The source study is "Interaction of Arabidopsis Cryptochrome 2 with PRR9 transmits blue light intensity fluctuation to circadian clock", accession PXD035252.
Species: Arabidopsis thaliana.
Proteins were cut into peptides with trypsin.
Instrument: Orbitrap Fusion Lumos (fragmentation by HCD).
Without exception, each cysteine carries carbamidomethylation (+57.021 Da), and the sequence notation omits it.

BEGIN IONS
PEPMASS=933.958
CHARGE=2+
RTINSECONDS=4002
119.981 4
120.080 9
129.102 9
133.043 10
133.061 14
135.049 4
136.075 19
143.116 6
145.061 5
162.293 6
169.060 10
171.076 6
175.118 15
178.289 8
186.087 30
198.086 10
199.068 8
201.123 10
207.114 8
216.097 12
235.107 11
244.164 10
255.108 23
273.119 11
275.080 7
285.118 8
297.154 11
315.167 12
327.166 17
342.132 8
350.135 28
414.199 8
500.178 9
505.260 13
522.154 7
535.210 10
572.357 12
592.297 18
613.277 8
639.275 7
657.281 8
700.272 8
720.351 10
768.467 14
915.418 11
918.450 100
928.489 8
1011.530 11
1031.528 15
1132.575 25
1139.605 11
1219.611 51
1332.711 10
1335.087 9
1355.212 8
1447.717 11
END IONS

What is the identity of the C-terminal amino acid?
Lysine, i.e. K.

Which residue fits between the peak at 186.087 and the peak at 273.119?
Taking the difference yields 87.032, in agreement with serine (S), residue mass 87.032.

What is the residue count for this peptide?
The peptide is 18 residues long.

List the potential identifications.
GQSFDISTLPTQSSSSPK (prob. 0.99)

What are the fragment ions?
244.164 [y2]; 505.260 [y5]; 592.297 [y6]; 720.351 [y7]; 918.450 [y9]; 1031.528 [y10]; 1132.575 [y11]; 1219.611 [y12]; 1332.711 [y13]; 1447.717 [y14]; 186.087 [b2]; 273.119 [b3]; 535.210 [b5]; 129.102 [y1-H2O]; 169.060 [b2-NH3]; 255.108 [b3-H2O]; 198.086 [internal-QS-H2O]; 201.123 [internal-IS]; 207.114 [internal-SF-CO]; 216.097 [internal-QS]; 235.107 [internal-SF]; 327.166 [internal-PTQ]; 350.135 [internal-SFD]; 414.199 [internal-PTQS]; 120.080 [imm. F]

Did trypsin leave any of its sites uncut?
None were missed.